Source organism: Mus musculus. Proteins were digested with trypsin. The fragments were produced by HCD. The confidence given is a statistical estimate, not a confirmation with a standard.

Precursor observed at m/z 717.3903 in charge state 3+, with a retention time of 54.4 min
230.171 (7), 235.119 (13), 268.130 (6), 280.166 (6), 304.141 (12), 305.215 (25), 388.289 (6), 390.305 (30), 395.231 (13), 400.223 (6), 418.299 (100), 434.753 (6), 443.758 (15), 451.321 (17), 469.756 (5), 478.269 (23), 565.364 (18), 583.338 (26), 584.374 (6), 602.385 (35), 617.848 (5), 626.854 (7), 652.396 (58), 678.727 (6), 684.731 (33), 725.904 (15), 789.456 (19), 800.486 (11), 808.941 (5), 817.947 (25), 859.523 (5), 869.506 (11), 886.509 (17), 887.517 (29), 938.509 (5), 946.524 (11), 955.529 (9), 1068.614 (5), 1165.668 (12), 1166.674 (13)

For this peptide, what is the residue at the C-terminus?
K, lysine.

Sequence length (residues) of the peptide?
It contains 14 residues.

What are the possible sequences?
[TMTpro]-LPSPTSPLS[Phospho]PHSNK[TMTpro] (firm)

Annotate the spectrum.
451.321: y1+
565.364: y2+
652.396: y3+
789.456: y4+
395.231: y4++
886.509: y5+
443.758: y5++
418.299: b1+
602.385: b3+
800.486: b5+
887.517: b6+
434.753: y5-H2O++
955.529: y6-H3PO4+
478.269: y6-H3PO4++
1068.614: y7-H3PO4+
1165.668: y8-H3PO4+
583.338: y8-H3PO4++
626.854: y9-H3PO4++
725.904: y11-H3PO4++
817.947: y13-H3PO4++
584.374: b3-H2O+
869.506: b6-H2O+
1166.674: b9-H3PO4+
390.305: a1+
859.523: a6+
684.731: precursor-H3PO4+++
235.119: internal PH
305.215: tag ion

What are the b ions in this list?
b1, b3, b5 and b6.

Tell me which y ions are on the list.
y1, y2, y3, y4 and y5.

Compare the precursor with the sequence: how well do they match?
The calculated value is m/z 717.3883, and the resulting error is +2.8 ppm.